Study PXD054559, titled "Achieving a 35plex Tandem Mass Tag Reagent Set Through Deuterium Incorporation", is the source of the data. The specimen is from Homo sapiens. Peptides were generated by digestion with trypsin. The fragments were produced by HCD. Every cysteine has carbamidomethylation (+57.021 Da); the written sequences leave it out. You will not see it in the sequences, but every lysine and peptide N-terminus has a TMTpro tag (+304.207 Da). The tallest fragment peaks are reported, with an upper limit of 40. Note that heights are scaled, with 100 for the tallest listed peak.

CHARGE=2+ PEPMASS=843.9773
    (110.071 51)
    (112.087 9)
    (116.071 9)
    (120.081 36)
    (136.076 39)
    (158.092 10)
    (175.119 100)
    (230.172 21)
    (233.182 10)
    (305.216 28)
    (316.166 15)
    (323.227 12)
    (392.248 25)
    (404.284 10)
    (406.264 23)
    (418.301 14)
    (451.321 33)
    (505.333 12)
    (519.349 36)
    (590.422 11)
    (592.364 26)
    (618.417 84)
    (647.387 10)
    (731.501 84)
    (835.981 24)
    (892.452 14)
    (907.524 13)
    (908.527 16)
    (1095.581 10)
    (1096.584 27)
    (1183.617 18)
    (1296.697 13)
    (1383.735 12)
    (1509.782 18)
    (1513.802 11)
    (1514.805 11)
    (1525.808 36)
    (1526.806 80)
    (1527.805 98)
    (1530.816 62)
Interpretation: SLSPFAITYLDR (prob. 90%)
Modified residues: only the fixed ones | Chemical formula: C72[13C]7H124N16[15N]2O22 | Monoisotopic mass: 1685.9313 Da | Precursor mass error: +5.2 ppm | Backbone bonds with an ion: 5 of 11 | Source protein: Transmembrane protein 214 (TMEM214, Q6NUQ4) | Position in protein: 289-300 | Residues the ladder does not order: P4-A6, I7-D11
Explained peaks: 175.119: y1, 1095.581: y9, 392.248: b1, 505.333: b2, 592.364: b3, 907.524: b6, 158.092: y1-NH3, 316.166: PFA internal, 112.087: immonium R-NH3, 120.081: immonium F, 136.076: immonium Y, 305.216: tag ion